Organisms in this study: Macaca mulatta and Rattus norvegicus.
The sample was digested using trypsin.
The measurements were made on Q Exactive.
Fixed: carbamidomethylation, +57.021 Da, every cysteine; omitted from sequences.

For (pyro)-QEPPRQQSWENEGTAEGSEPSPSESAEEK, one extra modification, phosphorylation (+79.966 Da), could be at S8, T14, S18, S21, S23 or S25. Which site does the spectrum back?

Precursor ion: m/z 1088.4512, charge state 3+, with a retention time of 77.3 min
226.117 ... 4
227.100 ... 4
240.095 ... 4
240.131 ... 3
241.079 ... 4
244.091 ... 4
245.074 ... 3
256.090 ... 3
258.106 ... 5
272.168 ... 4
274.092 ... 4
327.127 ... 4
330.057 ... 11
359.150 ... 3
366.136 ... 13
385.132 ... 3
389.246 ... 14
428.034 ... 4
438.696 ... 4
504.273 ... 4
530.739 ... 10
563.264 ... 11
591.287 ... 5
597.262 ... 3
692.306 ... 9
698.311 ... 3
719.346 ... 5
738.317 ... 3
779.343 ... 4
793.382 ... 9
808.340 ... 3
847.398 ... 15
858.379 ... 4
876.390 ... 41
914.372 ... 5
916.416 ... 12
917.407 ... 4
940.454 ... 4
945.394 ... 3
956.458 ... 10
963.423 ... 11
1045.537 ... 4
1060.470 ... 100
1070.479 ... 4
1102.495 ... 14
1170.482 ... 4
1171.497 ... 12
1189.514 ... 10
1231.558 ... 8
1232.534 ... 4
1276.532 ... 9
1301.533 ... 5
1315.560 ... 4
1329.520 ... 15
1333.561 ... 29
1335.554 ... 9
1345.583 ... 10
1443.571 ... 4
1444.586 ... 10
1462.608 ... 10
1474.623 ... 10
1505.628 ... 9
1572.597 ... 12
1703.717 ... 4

The ion evidence from b10 at 1329.520, b11 at 1443.571 and b12 at 1572.597 matches a modified S8 and not a modification on T14. b10 at 1329.520, y13 at 1333.561 and b12 at 1572.597 can be matched with the modification on S8, but not with it on S18. The observation of y10 at 1060.470, b10 at 1329.520 and y13 at 1333.561 is consistent with S8 and inconsistent with S21. So it is S8: (pyro)-QEPPRQQS(ph)WENEGTAEGSEPSPSESAEEK.

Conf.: firm
Interpreted peaks: int EP at 227.100, int AEG-H2O at 240.095, b2 at 241.079, int EN at 244.091, int AEG at 258.106, y8²⁺ at 438.696, y10²⁺ at 530.739, y5 at 563.264, b5 at 591.287, y6 at 692.306, b6 at 719.346, y7 at 779.343, b7 at 847.398, y8-H2O at 858.379, y8 at 876.390, b8-H3PO4 at 916.416, b17-H3PO4²⁺ at 945.394, y9 at 963.423, y10 at 1060.470, b9-H3PO4 at 1102.495, y11-H2O at 1171.497, y11 at 1189.514, b10-H3PO4 at 1231.558, y12 at 1276.532, y13-H2O at 1315.560, b10 at 1329.520, y13 at 1333.561, b11-H3PO4 at 1345.583, b11 at 1443.571, y14-H2O at 1444.586, y14 at 1462.608, b12-H3PO4 at 1474.623, b12 at 1572.597, b15-H3PO4 at 1703.717